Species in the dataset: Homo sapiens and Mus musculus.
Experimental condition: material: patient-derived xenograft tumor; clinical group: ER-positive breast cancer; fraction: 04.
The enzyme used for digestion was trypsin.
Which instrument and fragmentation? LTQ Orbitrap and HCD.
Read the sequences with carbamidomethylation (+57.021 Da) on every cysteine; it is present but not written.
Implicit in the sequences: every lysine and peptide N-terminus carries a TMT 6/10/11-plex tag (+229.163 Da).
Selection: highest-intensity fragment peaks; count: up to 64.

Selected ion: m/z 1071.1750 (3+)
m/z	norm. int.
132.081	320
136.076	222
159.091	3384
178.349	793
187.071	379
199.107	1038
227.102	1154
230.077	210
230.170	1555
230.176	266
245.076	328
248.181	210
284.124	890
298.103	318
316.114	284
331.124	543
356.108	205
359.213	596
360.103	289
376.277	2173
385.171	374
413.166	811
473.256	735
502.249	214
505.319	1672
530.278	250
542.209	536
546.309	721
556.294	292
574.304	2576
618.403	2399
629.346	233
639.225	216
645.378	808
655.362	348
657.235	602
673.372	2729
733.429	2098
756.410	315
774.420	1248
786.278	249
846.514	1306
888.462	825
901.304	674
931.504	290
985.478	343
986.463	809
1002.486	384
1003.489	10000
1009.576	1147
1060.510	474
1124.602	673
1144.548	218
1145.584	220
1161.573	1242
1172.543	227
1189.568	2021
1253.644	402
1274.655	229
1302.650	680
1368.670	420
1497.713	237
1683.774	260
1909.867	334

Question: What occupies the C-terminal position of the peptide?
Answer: It is lysine (K).

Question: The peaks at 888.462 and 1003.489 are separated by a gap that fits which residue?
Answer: Taking the difference yields 115.027, in agreement with aspartate (D), residue mass 115.027.

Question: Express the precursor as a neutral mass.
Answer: Applying (m/z − 1.00728) × 3 yields 3210.503 Da.

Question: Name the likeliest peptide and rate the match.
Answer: ENTVTNDWIPEGEEDEDYLDLEK, probability 0.99

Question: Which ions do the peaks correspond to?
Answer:
ion	m/z
y1	376.277
y2	505.319
y3	618.403
y4	733.429
y5	846.514
y6	1009.576
y7	1124.602
y8	1253.644
y9	1368.670
y10	1497.713
y12	1683.774
y14	1909.867
b1	359.213
b2	473.256
b3	574.304
b4	673.372
b5	774.420
b6	888.462
b7	1003.489
b8	1189.568
b9	1302.650
b3-H2O	556.294
b4-H2O	655.362
b5-H2O	756.410
b7-H2O	985.478
b7-NH3	986.463
b8-NH3	1172.543
a3	546.309
a4	645.378
a8	1161.573
a9	1274.655
internal EG	187.071
internal PE-CO	199.107
internal PE	227.102
internal ND	230.077
internal ED	245.076
internal PEG	284.124
internal EGE-H2O	298.103
internal EGE	316.114
internal TND	331.124
internal DED	360.103
internal PEGE	413.166
internal PEGEE	542.209
internal PEGEED	657.235
immonium Y	136.076
immonium W	159.091
whole tag	230.170